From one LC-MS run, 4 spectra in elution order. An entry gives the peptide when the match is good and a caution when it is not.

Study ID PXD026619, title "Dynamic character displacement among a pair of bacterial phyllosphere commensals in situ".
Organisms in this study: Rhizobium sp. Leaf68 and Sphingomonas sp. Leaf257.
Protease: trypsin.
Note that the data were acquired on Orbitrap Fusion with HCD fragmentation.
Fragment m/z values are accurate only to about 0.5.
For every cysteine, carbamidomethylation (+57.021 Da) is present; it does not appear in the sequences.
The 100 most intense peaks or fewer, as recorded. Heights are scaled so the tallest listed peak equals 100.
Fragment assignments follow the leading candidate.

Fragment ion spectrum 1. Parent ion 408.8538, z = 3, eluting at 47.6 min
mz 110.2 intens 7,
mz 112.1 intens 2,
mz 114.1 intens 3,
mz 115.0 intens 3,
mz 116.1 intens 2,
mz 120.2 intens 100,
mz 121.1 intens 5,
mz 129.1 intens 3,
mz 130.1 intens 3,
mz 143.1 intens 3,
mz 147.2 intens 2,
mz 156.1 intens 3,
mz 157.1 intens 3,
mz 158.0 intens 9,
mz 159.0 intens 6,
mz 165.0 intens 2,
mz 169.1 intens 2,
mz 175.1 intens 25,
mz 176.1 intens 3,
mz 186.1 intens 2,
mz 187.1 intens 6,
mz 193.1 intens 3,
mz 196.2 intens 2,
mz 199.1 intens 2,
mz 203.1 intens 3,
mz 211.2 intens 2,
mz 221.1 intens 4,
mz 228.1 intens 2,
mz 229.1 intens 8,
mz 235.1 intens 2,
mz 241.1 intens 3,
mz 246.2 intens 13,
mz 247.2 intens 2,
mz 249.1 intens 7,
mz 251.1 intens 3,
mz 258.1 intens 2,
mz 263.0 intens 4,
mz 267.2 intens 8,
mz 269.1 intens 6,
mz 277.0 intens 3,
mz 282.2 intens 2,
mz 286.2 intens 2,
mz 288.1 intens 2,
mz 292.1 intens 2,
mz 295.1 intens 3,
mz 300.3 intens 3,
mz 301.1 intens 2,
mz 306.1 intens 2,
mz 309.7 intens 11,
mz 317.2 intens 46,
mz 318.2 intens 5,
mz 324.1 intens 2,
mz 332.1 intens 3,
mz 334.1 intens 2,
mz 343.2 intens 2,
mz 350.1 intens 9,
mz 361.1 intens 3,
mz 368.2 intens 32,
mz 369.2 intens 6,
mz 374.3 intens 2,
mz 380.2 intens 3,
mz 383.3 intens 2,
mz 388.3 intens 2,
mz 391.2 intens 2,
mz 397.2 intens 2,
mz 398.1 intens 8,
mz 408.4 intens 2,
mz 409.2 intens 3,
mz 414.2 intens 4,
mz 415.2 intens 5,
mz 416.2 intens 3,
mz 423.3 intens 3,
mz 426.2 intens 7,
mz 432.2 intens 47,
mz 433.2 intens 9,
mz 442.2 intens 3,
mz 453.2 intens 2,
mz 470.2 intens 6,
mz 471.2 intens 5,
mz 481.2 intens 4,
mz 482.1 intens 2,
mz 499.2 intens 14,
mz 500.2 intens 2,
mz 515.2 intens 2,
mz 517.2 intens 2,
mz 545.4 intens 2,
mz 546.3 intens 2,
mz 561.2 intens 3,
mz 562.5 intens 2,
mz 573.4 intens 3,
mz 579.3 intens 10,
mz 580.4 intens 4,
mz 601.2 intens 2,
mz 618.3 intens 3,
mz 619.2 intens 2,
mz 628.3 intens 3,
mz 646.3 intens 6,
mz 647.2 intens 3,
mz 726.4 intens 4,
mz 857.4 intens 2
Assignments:
120.2,immonium F
157.1,y1-H2O
158.0,y1-NH3
175.1,y1
203.1,a2
229.1,y2-NH3
246.2,y2
317.2,y3
350.1,b3-H2O
368.2,b3
369.2,b3 isotope
414.2,y4-H2O
432.2,y4
433.2,y4 isotope
499.2,b4
500.2,b4 isotope
579.3,y5
580.4,y5 isotope
646.3,b5
647.2,b5 isotope
726.4,y6
857.4,y7
Best match: TEHMFFDAAR, confident, 99%

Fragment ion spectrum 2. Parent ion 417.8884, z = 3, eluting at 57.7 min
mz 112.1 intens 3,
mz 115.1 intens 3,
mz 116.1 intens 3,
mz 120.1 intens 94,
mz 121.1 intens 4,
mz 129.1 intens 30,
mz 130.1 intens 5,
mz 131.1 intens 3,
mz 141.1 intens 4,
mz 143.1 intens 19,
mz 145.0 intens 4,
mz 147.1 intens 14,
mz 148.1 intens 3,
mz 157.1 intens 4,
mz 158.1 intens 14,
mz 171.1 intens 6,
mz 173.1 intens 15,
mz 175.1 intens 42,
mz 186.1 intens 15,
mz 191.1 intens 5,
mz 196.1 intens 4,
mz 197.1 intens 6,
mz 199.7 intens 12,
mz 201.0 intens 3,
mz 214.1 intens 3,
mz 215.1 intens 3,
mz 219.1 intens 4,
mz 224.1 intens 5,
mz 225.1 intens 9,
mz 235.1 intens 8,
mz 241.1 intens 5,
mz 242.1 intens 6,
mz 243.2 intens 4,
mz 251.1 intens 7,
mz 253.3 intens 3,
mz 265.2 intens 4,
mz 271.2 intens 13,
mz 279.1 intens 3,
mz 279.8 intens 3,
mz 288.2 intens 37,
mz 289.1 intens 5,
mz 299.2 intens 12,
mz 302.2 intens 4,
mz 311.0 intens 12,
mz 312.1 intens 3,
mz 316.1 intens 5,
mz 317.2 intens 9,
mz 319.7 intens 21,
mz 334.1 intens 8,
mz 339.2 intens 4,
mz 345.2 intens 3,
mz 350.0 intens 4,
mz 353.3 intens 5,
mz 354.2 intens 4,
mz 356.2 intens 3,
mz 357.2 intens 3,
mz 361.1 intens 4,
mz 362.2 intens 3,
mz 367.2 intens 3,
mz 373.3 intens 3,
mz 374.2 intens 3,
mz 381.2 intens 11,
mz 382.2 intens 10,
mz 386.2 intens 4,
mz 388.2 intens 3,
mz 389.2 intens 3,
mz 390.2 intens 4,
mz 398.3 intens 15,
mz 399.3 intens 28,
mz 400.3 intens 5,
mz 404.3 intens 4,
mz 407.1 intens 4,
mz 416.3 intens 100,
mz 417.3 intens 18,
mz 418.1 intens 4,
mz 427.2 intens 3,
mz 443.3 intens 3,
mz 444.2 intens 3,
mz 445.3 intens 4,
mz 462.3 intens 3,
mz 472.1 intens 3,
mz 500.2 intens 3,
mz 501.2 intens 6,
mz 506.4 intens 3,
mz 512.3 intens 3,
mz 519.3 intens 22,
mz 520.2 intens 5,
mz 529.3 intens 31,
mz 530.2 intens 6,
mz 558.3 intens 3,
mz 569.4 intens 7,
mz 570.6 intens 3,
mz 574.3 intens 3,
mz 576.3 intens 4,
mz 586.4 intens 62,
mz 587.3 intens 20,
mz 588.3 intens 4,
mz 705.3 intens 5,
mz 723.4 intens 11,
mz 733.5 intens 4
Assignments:
120.1,immonium F
158.1,a2 or y1-NH3
175.1,y1
186.1,b2
271.2,y2-NH3
288.2,y2
299.2,b3-H2O
317.2,b3
334.1,b6++
398.3,y3-H2O
399.3,y3-NH3 or y10+++
519.3,b5
520.2,b5 isotope
529.3,y4
530.2,y4 isotope
586.4,y5
587.3,y5 isotope
723.4,b7
733.5,y6
Best match: GKMSDFGLQLR, tentative, 50% / GKMSDFGIQLR, tentative, 50%
The sequence fits with Ile and with Leu.

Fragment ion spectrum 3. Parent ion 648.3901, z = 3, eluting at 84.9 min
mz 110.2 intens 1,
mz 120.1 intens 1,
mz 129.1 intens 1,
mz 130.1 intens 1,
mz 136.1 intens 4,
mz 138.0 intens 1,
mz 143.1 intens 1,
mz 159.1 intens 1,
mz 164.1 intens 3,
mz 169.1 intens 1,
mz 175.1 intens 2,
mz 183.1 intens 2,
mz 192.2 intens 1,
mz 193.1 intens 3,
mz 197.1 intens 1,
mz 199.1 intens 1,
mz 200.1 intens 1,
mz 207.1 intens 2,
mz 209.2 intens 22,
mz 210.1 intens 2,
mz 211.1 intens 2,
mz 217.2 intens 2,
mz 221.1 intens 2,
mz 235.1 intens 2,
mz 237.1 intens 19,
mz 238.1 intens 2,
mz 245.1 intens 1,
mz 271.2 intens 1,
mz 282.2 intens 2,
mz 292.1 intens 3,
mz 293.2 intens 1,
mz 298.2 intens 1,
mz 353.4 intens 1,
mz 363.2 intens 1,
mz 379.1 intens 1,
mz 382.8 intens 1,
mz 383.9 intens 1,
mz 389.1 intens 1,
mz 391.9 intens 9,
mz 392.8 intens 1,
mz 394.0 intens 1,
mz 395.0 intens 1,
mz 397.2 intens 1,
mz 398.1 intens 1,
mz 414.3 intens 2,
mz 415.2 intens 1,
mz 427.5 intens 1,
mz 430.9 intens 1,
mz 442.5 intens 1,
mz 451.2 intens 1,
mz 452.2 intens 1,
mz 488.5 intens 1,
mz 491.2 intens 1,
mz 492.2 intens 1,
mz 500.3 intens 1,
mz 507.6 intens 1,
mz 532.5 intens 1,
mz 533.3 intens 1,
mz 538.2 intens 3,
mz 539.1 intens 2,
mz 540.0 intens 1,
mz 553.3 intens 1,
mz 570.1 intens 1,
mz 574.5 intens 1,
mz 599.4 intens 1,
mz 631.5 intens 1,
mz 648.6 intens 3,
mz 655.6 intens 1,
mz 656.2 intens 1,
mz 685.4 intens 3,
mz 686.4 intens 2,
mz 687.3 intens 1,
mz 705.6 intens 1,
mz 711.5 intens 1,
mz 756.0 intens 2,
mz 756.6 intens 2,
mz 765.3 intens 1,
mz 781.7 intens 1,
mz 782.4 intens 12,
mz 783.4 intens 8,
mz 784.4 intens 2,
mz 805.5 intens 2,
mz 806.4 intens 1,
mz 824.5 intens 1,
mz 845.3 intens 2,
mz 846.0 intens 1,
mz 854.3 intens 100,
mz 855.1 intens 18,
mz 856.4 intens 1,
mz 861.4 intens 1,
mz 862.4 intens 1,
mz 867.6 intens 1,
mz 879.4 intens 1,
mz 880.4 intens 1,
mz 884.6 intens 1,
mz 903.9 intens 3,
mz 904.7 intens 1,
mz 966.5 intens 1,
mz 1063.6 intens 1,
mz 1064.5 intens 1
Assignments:
175.1,y1
209.2,a2
217.2,b4++
237.1,b2
756.0,y14++
854.3,y16++
903.9,y17++
Best match: HVPVTVLALEGVQVVARR, fairly confident, 90%

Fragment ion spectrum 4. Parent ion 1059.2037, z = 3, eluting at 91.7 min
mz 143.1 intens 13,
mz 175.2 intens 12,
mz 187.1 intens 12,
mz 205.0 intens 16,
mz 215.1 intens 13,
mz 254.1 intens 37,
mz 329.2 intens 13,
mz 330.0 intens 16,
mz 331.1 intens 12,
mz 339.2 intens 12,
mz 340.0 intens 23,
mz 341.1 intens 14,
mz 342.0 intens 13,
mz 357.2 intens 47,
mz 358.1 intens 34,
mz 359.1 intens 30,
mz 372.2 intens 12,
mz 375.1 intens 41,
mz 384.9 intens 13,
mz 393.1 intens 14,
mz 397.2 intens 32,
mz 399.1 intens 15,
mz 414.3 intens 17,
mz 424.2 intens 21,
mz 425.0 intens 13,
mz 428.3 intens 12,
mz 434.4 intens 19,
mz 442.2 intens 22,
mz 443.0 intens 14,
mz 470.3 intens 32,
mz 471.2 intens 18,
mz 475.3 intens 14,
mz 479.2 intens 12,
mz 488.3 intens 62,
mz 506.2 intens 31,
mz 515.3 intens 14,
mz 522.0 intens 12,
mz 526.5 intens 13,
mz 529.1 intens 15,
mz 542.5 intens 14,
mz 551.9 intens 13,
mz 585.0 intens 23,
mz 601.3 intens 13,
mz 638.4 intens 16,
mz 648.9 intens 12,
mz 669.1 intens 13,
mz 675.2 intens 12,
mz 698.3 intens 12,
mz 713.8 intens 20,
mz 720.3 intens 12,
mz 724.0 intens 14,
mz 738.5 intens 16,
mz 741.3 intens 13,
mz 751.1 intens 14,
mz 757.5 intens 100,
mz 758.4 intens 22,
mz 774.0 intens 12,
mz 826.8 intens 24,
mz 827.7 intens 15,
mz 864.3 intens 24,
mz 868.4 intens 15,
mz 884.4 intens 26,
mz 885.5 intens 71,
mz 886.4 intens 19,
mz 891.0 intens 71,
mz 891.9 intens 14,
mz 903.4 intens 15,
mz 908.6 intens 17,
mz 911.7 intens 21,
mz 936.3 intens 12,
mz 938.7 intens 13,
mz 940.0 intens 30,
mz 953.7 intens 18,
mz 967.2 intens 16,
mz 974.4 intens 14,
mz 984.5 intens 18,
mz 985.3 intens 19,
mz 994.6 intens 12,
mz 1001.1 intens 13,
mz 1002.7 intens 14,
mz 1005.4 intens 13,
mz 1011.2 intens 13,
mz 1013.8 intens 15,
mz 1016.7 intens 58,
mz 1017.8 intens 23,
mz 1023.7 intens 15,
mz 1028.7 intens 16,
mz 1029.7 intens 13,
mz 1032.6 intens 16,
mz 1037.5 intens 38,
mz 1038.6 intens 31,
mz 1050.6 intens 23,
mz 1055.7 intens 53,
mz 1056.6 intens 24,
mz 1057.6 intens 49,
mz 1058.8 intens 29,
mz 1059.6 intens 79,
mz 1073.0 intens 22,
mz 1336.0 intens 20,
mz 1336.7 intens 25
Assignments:
175.2,y1
254.1,b3-H2O
475.3,y4
488.3,b5-H2O
506.2,b5
757.5,y7
758.4,y7 isotope
884.4,b9-H2O or y17++
885.5,y8
886.4,y8 isotope
891.0,y25+++
911.7,b17++
940.0,y26+++
984.5,y9
1016.7,y19++
1055.7,y10
1056.6,y10 isotope
1073.0,y20++
1336.0,y25++
Best match: GTLSM(ox)PLADEITYDVQADAIAVQPANATKR, confident, 99%